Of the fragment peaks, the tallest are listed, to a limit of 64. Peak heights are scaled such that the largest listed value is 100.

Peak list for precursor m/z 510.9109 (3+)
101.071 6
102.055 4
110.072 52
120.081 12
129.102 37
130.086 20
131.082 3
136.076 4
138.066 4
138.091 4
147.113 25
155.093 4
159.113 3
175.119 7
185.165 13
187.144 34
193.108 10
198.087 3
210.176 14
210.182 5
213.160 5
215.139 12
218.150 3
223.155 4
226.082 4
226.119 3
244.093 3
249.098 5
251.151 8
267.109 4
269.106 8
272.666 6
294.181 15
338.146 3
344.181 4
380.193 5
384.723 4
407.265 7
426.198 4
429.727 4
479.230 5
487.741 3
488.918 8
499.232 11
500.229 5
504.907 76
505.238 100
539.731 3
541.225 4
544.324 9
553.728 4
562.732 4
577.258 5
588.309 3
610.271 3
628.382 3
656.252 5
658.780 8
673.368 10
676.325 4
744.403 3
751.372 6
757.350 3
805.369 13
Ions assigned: {"y1 +K": 147.113, "y2 +F": 294.181, "y3 +L": 407.265, "y4 +H": 544.324, "y4²⁺": 272.666, "y5 +E": 673.368, "y6 +A": 744.403, "y7²⁺ +N": 429.727, "b2 +QD": 244.093, "b10²⁺": 562.732, "y1-H2O": 129.102, "y1-NH3": 130.086, "b2-H2O": 226.082, "b4-NH3": 426.198, "b5-NH3": 541.225, "b6-NH3": 656.252, "b10-H2O²⁺": 553.728, "b11-H2O²⁺": 610.271, "a1": 101.071, "precursor-H2O³⁺": 504.907, "precursor-NH3³⁺": 505.238, "internal HL-CO": 223.155, "internal EH-H2O": 249.098, "internal HL": 251.151, "internal EH": 267.109, "internal AEH": 338.146, "internal EHL": 380.193, "imm. E": 102.055, "imm. H": 110.072, "imm. F": 120.081}
Candidate peptides: {"QDKADDNAEHLFK": "99%"}
Mass error: -0.1 ppm | Intensity explained: 66% | Backbone bonds with an ion: 8 of 12 | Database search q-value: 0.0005 | From protein: Minor teichoic acid biosynthesis protein GgaB (ggaB, P46918) | Residues: 544-556 | Organism: Bacillus subtilis | Precursor neutral mass: 1529.711 Da

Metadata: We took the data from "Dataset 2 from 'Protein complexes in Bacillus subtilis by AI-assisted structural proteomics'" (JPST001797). Sample origin: Bacillus subtilis subsp. subtilis str. 168. Proteins were proteolysed with trypsin. Mass spectrometer used: Q Exactive HF.